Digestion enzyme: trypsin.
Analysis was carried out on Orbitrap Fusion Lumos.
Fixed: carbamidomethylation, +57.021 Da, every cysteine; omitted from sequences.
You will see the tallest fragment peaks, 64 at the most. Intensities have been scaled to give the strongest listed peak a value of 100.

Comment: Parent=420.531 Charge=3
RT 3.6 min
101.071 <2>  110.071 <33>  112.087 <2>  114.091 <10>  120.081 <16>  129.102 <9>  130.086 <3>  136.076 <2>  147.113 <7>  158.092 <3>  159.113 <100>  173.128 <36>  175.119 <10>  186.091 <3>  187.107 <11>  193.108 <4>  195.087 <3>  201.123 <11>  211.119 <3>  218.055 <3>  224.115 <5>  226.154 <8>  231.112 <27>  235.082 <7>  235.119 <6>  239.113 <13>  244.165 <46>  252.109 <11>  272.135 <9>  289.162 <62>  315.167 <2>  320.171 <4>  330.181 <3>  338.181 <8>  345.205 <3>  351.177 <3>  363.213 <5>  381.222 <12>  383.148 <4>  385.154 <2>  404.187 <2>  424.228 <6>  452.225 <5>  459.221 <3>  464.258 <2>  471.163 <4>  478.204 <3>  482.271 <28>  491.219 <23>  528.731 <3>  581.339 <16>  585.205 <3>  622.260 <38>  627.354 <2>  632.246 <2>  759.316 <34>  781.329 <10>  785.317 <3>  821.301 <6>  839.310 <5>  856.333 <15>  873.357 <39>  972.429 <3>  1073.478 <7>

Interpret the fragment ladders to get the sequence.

With a charge of 3+, the precursor at m/z 420.531 amounts to 1258.571 Da as a neutral molecule.

Here is the y series, read from the C-terminus and starting from water plus a proton (19.018):
y1 175.119: +156.101 = R
y2 289.162: +114.043 = N
y3 404.187: +115.025 = D
y4 491.219: +87.032 = S
y5 622.260: +131.041 = M
y6 759.316: +137.056 = H
y7 873.357: +114.041 = N
y8 972.429: +99.072 = V
y9 1073.478: +101.049 = T
Delta mass, final y ion to intact peptide (MH+): 186.10 = possibly S + V (order not shown)

Combined: {186.10}TVNHMSDNR. These steps give only the mass of each gap.

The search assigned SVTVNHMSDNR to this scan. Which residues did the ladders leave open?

The gap of 186.10 is SV, calculated 186.100.
Total: 1258.572 Da calculated, 1258.571 Da from the precursor.

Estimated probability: 0.99
Fragment annotation: y1 +R at 175.119; y2 +N at 289.162; y3 +D at 404.187; y4 +S at 491.219; y5 +M at 622.260; y6 +H at 759.316; y7 +N at 873.357; y8 +V at 972.429; y9 +T at 1073.478; b2 +SV at 187.107; y1-NH3 at 158.092; y2-NH3 at 272.135; y7-NH3 at 856.333; y8-NH3 2+ at 478.204; y9-NH3 2+ at 528.731; a2 at 159.113; int(VT-CO) at 173.128; int(VT) at 201.123; int(NH-CO) at 224.115; int(NH) at 252.109; int(TVN) at 315.167; int(VNH) at 351.177; int(NHM) at 383.148; int(TVNH) at 452.225; int(HMSD) at 471.163; immonium H at 110.071; immonium R-NH3 at 112.087